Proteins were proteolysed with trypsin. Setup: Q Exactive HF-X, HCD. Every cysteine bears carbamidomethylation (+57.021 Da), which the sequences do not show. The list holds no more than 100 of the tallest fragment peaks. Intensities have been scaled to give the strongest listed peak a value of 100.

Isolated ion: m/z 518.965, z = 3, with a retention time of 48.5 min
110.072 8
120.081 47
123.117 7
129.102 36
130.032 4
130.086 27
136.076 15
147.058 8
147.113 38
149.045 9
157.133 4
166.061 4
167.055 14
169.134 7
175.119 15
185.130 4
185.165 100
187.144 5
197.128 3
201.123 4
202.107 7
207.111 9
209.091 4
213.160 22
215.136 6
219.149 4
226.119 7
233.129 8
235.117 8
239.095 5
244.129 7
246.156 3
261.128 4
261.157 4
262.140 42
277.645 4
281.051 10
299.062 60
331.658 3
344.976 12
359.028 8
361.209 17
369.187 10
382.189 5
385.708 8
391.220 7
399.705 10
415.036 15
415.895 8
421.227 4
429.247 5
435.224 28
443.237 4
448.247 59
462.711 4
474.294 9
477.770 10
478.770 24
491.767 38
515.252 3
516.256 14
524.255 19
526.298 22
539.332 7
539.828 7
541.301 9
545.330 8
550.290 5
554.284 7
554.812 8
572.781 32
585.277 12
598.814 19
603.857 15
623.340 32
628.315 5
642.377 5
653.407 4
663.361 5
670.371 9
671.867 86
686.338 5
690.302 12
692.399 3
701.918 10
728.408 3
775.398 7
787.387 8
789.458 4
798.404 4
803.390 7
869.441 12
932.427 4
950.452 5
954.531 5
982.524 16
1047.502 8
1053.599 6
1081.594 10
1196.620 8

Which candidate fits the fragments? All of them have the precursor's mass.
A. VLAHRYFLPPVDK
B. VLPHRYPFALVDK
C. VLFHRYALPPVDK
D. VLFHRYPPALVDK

Result: B, VLPHRYPFALVDK. Compare the matched b and y ions: 6 for A, 14 for B, 6 for C and 11 for D.

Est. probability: 99%
Explained peaks: 110.07: imm(H) | 120.08: imm(F) | 129.10: y1-H2O | 130.09: y1-NH3 | 136.08: imm(Y) | 147.11: y1 | 185.17: a2 | 213.16: b2 | 215.14: b4-H2O 2+ | 244.13: y2-H2O | 262.14: y2 | 361.21: y3 | 391.22: int PHR | 415.90: y10 3+ | 429.25: int PFAL | 448.25: y11 3+ | 474.29: y4 | 541.30: b9 2+ | 545.33: y5 | 554.28: int PHRY | 554.81: y9 2+ | 623.34: y10 2+ | 663.36: y11-NH3 2+ | 671.87: y11 2+ | 692.40: y6 | 728.41: y12 2+ | 789.46: y7 | 798.40: int PHRYPF | 1053.60: a9 | 1081.59: b9